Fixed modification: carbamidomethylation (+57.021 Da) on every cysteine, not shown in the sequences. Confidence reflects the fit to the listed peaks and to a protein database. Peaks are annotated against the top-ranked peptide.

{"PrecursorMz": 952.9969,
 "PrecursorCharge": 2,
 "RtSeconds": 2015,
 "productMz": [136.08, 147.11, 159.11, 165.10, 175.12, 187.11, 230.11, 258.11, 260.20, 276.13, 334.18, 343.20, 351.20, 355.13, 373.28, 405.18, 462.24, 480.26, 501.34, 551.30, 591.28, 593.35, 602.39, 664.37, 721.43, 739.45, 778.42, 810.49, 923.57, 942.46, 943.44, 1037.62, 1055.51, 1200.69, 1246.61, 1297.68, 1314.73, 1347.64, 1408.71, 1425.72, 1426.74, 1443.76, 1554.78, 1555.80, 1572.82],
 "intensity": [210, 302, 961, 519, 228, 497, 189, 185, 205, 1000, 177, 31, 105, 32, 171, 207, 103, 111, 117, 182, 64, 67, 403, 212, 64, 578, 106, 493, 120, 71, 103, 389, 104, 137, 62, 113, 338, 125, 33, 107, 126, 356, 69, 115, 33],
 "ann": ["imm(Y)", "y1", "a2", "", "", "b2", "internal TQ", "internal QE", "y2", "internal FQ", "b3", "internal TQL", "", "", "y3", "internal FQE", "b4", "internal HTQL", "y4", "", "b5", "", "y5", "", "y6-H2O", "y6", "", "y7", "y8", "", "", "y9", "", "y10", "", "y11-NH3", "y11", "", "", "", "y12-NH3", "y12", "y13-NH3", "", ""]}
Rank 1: SVFQENYNLAHTQLLK
Match probability: 99%
Calculated mass: 1903.9792 Da; Precursor mass error: +0.0 ppm; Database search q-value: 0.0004; Protein match: NAD-specific glutamate dehydrogenase (LMXM_15_1010, E9AQA0); Location: 514-529; Organism: Leishmania mexicana; Observed mass: 1903.979 Da; Order not shown by the fragments: S1-V2

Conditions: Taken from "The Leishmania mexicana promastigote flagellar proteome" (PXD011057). organism=Leishmania mexicana MHOM/GT/2001/U1103. Recorded for this sample: run type: fraction series; time: promastigote stage; material: deflagellated cell bodies; extract: detergent-soluble (1% octylglucoside supernatant); fraction: gel slice 3. Peptides were produced with trypsin as the protease. Mass spectrometer: Q Exactive.